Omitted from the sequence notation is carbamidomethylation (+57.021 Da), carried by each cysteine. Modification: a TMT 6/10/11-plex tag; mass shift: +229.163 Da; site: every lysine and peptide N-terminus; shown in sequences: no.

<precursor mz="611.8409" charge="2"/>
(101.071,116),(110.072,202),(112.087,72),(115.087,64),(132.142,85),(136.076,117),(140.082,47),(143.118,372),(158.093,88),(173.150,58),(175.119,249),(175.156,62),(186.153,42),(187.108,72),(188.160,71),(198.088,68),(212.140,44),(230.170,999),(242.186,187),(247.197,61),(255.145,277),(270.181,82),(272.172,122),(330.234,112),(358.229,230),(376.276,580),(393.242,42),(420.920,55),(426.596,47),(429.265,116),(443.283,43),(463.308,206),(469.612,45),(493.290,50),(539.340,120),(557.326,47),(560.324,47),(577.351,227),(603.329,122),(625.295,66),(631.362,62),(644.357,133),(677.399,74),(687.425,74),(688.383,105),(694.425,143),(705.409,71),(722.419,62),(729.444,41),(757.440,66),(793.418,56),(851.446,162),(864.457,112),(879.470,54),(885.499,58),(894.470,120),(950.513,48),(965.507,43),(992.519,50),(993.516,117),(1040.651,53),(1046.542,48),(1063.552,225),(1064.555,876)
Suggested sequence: NVNSIQYR - 0.90
Modifications: only the fixed ones; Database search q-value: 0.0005; Protein: NAD kinase (nadK, P65776); Protein positions: 231-238; Protein's organism: Staphylococcus aureus; Measured neutral mass: 1221.667 Da; Residues the ladder does not order: none
Ion assignments: imm(Q) (101.071), imm(R-NH3) (112.087), imm(Y) (136.076), y1-NH3 (158.093), y1 (175.119), tag ion (230.170), b2 (443.283), b3 (557.326), precursor-NH3^2+ (603.329), b4 (644.357), a5 (729.444), b5 (757.440), y7 (879.470), b6 (885.499)

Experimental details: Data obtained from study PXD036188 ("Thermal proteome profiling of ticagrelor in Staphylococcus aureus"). The sample is from Staphylococcus aureus. Experimental condition: tmt mix: ticagrelor doses and temperatures (2D thermal proteome profiling). Digestion: trypsin. What were the spectra measured on? Q Exactive.